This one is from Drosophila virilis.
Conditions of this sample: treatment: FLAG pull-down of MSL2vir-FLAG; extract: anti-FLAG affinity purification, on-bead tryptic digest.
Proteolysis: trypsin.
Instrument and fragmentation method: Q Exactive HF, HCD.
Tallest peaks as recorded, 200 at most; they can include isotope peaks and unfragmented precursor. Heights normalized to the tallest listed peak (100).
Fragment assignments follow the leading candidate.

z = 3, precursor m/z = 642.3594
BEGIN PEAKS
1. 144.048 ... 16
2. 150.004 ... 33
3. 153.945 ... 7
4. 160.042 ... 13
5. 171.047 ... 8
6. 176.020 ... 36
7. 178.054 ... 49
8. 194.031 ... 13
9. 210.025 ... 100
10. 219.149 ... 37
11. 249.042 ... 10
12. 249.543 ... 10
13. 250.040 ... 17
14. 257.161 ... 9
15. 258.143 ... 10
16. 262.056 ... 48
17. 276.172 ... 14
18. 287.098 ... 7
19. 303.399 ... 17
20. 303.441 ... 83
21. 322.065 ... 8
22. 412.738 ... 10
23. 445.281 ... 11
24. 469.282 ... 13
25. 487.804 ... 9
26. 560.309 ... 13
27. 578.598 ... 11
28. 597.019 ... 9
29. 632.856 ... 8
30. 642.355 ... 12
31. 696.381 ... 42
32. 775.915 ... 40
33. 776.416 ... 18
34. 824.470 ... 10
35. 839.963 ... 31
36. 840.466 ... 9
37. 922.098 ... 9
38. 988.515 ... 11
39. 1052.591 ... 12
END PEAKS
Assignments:
y4: 445.281
y7 +GHG: 696.381
y8 +K: 824.470
y8²⁺: 412.738
y9²⁺ +I: 469.282
y10 +D: 1052.591
y15²⁺: 775.915
y16²⁺ +K: 839.963
y16³⁺: 560.309
b9: 988.515
y2-H2O: 257.161
y2-NH3: 258.143
a2: 219.149
precursor³⁺: 642.355
internal-NGD: 287.098
y15²⁺ iso1: 776.416
y16²⁺ iso1: 840.466
Assignment: VFKNGDIVDIKGHGAVQK - strong
Formula: C86H141N25O25 | Monoisotopic mass: 1924.0530 Da | Precursor error: +1.7 ppm | Explained intensity: 36% | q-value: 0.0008 | Organism: Drosophila virilis | Residues whose order the peaks leave open: V1-F2, N4-V8, G12-G14, A15-K18